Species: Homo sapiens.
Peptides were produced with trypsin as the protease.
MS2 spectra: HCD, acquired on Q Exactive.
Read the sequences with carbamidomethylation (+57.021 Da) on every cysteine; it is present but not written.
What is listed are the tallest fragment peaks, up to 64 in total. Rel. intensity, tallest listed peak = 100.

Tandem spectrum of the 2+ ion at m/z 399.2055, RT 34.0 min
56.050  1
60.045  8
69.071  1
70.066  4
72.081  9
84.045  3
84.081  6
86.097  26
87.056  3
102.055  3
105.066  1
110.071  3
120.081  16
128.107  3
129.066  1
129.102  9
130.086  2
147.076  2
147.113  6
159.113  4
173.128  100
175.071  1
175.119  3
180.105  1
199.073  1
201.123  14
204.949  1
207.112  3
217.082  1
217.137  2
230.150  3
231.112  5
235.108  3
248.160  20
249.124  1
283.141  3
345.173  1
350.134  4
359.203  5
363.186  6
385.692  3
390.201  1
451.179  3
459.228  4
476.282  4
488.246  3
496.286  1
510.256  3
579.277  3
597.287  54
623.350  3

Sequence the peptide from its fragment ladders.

Converting the precursor at m/z 399.2055 (2+) to neutral mass gives 796.396 Da.

Take water plus a proton (19.018) as the start and read the y series from the C-terminus:
y1 147.113: +128.095 = K
y2 248.160: +101.047 = T
y3 363.186: +115.026 = D
y4 510.256: +147.070 = F
y5 597.287: +87.031 = S
Interval from the last y ion to the full peptide (MH+): 200.12 = perhaps L/I + S, or T + V (order unknown)

Together the steps give <200.12>SFDTK, with each open stretch written as its mass.

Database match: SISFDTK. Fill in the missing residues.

200.12 = SI (calculated 200.116)
Total: 796.397 Da calculated, 796.396 Da from the precursor.

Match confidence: confident, 99%
Marked peaks: a1+ 60.045, imm K-NH3 84.081, imm L/I 86.097, imm F 120.081, y1-H2O+ 129.102, y1-NH3+ 130.086, y1+ 147.113, a2+ 173.128, int DT-H2O 199.073, b2+ 201.123, int SF-CO 207.112, int DT 217.082, y2-H2O+ 230.150, int SF 235.108, y2+ 248.160, y3-H2O+ 345.173, int SFD 350.134, y3+ 363.186, precursor-H2O++ 390.201, int SFDT 451.179, y4+ 510.256, y5-H2O+ 579.277, y5+ 597.287